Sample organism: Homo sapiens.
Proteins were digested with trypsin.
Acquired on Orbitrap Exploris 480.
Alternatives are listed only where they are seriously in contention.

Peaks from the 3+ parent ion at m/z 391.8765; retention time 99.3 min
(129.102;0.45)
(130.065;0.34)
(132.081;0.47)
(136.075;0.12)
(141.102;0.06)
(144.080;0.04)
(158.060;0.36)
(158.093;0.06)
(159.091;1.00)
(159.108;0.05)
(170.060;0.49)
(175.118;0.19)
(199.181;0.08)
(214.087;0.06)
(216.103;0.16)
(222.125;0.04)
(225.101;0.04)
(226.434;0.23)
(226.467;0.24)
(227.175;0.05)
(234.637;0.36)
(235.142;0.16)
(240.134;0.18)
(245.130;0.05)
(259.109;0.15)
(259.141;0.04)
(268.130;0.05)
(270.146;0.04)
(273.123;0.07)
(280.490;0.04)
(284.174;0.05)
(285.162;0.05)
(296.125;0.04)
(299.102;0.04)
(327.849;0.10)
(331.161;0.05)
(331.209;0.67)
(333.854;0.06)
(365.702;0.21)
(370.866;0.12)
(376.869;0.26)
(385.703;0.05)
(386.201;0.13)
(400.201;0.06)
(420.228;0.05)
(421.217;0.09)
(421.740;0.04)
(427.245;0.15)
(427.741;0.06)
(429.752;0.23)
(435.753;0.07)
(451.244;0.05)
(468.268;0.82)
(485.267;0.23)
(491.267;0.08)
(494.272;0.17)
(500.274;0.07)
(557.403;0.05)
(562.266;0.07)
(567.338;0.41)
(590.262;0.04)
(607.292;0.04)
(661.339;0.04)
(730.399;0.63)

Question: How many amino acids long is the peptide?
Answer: Peptide length = 9 residues.

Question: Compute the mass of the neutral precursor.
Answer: The neutral mass is 1172.608 Da, from (m/z − 1.00728) × 3.

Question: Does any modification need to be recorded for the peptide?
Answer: Modifications to report: none.

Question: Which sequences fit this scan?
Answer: WEKYVHGVR [secure]

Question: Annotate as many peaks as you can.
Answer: [(175.118, "y1"), (331.209, "y3"), (468.268, "y4"), (234.637, "y4^2"), (567.338, "y5"), (284.174, "y5^2"), (730.399, "y6"), (365.702, "y6^2"), (429.752, "y7^2"), (494.272, "y8^2"), (607.292, "b4"), (158.093, "y1-NH3"), (451.244, "y4-NH3"), (485.267, "y8-H2O^2"), (590.262, "b4-NH3"), (386.201, "p-NH3^3"), (400.201, "internal-YVH"), (136.075, "Y immonium"), (159.091, "W immonium")]